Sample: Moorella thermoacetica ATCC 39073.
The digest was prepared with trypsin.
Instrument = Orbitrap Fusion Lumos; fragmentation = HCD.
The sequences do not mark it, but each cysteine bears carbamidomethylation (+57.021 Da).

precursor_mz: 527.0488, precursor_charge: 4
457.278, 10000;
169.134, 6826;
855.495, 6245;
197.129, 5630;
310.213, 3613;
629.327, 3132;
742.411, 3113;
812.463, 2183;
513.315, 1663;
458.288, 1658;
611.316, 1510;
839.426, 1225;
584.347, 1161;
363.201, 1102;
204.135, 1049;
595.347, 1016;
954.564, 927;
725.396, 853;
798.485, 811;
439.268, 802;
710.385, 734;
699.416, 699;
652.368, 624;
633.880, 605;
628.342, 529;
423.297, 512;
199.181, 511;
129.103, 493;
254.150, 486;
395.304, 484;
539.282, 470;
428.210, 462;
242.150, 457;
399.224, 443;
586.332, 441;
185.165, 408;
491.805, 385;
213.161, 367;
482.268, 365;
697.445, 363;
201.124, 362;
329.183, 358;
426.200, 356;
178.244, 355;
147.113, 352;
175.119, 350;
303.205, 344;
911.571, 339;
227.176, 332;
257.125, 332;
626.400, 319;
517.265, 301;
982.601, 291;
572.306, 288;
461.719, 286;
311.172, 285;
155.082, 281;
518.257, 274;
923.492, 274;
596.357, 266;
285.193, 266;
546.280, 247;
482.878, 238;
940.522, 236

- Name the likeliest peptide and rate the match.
  VRPEEVEVGQAIVIKPGER
Conf.: 0.99
Close rivals: none found

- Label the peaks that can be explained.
  175.119,y(1)
586.332,y(5)
699.416,y(6)
798.485,y(7)
911.571,y(8)
982.601,y(9)
491.805,y(9)++
584.347,y(11)++
633.880,y(12)++
812.463,y(15)++
482.268,b(4)
611.316,b(5)
710.385,b(6)
839.426,b(7)

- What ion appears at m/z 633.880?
  The peak at m/z 633.880 belongs to y(12)++, i.e. the last 12 residues (VGQAIVIKPGER), charge 2+.